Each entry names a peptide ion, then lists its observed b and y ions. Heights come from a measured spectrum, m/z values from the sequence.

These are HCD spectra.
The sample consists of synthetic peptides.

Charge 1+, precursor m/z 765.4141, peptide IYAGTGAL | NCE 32
132.102, 24 = y1
203.139, 24 = y2
260.160, 25 = y3
277.155, 100 = b2
348.192, 24 = b3
361.208, 17 = y4
405.213, 12 = b4
418.230, 18 = y5
489.267, 25 = y6
506.261, 4 = b5
563.282, 8 = b6
634.320, 15 = b7
652.330, 11 = y7

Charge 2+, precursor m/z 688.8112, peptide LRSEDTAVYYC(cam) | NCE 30
179.048, 100 = y1
342.112, 83 = y2
387.193, 3 = b7++
436.727, 4 = b8++
505.175, 16 = y3
601.294, 9 = b5
702.342, 4 = b6
773.379, 23 = b7
872.447, 82 = b8
1035.510, 78 = b9
1198.574, 24 = b10

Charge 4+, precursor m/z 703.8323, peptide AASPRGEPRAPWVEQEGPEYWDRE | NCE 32
143.081, 2 = b2
148.060, 17 = y1
230.114, 2 = b3
304.162, 23 = y2
384.669, 3 = y5++
419.188, 25 = y3
426.223, 2 = b12+++
461.746, 3 = b9++
497.265, 2 = b10++
497.717, 40 = y7++
502.260, 2 = b14+++
526.228, 7 = y8++
545.791, 2 = b11++
587.960, 2 = b16+++
605.268, 65 = y4
638.831, 48 = b12++
669.331, 19 = b7
688.365, 78 = b13++
752.886, 100 = b14++
768.331, 68 = y5
816.916, 53 = b15++
881.437, 51 = b16++
897.374, 27 = y6
909.948, 78 = b17++
994.427, 38 = y7
1022.995, 20 = b19++
1051.448, 32 = y8
1104.527, 3 = b20++
1180.491, 12 = y9

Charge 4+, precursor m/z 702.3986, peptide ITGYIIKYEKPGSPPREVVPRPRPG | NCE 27
215.139, 12 = b2
435.224, 25 = b4
533.302, 25 = y15+++
548.308, 12 = b5
576.001, 38 = y16+++
619.015, 12 = y17+++
673.369, 75 = y18+++
716.068, 100 = y19+++
753.762, 88 = y20+++
791.457, 38 = y21+++
799.450, 25 = y15++
864.818, 62 = y23+++
898.501, 38 = y24+++

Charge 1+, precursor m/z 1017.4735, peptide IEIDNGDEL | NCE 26
243.134, 87 = b2
356.218, 20 = b3
471.245, 41 = b4
547.236, 55 = y5
585.288, 33 = b5
642.309, 26 = b6
662.263, 59 = y6
757.336, 100 = b7
775.347, 80 = y7
886.379, 91 = b8
904.389, 16 = y8

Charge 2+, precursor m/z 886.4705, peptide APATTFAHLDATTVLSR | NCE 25
169.097, 10 = b2
175.119, 11 = y1
240.134, 10 = b3
262.151, 7 = y2
341.182, 13 = b4
375.235, 15 = y3
442.230, 16 = b5
474.303, 5 = y4
556.807, 10 = y10++
575.351, 5 = y5
589.298, 23 = b6
592.325, 7 = y11++
660.335, 26 = b7
665.859, 10 = y12++
676.399, 10 = y6
716.383, 25 = y13++
747.436, 36 = y7
766.907, 54 = y14++
797.394, 36 = b8
802.426, 48 = y15++
850.952, 38 = y16++
862.463, 61 = y8
910.478, 36 = b9
975.547, 57 = y9
1025.505, 23 = b10
1096.542, 5 = b11
1112.606, 100 = y10
1183.643, 57 = y11
1197.590, 5 = b12
1330.711, 30 = y12
1431.759, 16 = y13
1510.790, 3 = b15
1603.844, 5 = y15

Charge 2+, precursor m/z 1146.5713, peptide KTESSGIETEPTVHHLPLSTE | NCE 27
546.277, 100 = y5
659.361, 15 = y6
703.362, 15 = b7
796.420, 15 = y7
817.394, 23 = b15++
832.405, 15 = b8
873.936, 46 = b16++
933.479, 23 = y8
979.005, 23 = b18++
1022.521, 15 = b19++
1032.000, 8 = y19++
1062.495, 31 = b10
1073.045, 15 = b20++
1082.524, 15 = y20++
1230.648, 23 = y11
1359.690, 8 = y12

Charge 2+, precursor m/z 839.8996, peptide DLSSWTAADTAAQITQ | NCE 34
147.076, 78 = y1
229.118, 27 = b2
248.124, 100 = y2
316.150, 6 = b3
361.208, 6 = y3
403.182, 4 = b4
489.267, 5 = y4
589.262, 4 = b5
690.309, 5 = b6
761.346, 4 = b7
947.411, 3 = b9
1048.458, 4 = b10
1119.495, 3 = b11

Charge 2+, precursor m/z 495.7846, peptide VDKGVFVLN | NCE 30
133.061, 100 = y1
215.103, 4 = b2
246.145, 43 = y2
343.198, 5 = b3
373.216, 2 = b7++
400.219, 5 = b4
499.287, 17 = b5
646.356, 30 = b6
745.424, 53 = b7
776.466, 4 = y7
858.508, 16 = b8
891.493, 5 = y8

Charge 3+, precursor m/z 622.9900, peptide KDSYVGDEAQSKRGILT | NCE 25
120.066, 13 = y1
233.150, 14 = y2
244.129, 23 = b2
331.161, 5 = b3
383.174, 2 = b7++
387.745, 6 = y7++
447.696, 5 = b8++
451.775, 7 = y8++
483.214, 6 = b9++
487.293, 37 = y9++
494.225, 7 = b4
547.243, 3 = b10++
551.814, 49 = y10++
559.356, 5 = y5
590.759, 3 = b11++
593.293, 13 = b5
609.328, 4 = y11++
637.839, 35 = y12++
650.314, 3 = b6
687.373, 23 = y13++
732.857, 2 = b13++
765.341, 17 = b7
768.904, 12 = y14++
774.483, 10 = y7
812.420, 49 = y15++
817.910, 13 = b15++
869.934, 100 = y16++
874.452, 11 = b16++
894.384, 13 = b8
965.421, 5 = b9
973.579, 2 = y9
1102.621, 1 = y10
1274.670, 3 = y12